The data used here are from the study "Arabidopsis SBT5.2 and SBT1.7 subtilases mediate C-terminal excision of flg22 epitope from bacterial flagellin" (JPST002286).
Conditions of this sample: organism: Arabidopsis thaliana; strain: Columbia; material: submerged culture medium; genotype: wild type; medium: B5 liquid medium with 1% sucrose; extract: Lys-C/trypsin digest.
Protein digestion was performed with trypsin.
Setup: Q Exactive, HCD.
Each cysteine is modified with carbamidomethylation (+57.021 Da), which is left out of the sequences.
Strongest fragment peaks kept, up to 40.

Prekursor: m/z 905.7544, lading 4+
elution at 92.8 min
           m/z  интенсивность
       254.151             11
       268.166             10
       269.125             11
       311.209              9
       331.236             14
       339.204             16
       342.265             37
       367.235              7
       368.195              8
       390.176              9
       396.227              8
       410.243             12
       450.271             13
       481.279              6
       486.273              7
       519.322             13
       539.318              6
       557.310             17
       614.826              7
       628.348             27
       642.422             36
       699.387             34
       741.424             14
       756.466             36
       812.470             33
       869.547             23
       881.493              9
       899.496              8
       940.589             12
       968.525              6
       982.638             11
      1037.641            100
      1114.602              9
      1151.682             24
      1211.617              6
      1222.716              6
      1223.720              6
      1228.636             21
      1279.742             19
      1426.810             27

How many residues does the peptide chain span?
Its length is 37 residues.

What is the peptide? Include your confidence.
APAVAFAALSSQNPGVITIANTVFGANPAINPTILAK
Estimated confidence: secure

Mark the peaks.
{"254.151": "internal PGV", "268.166": "internal PAV", "269.125": "internal NPG", "311.209": "a4", "331.236": "y3", "339.204": "b4", "367.235": "internal PGVI", "368.195": "internal NPGV", "390.176": "internal FGAN", "396.227": "internal NPAI", "410.243": "b5", "486.273": "internal PAVAF", "519.322": "y10 2+", "557.310": "b6", "628.348": "b7", "642.422": "y6", "699.387": "b8", "756.466": "y7", "812.470": "b9", "869.547": "y8", "881.493": "b10-H2O", "899.496": "b10", "940.589": "y9", "968.525": "b11-H2O", "1037.641": "y10", "1114.602": "b12", "1151.682": "y11", "1211.617": "b13-NH3", "1222.716": "y12", "1223.720": "y12 isotope", "1228.636": "b13", "1279.742": "y13", "1426.810": "y14"}

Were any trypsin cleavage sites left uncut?
Missed cleavages: none.

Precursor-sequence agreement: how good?
Expected m/z 905.7516; deviation +3.1 ppm.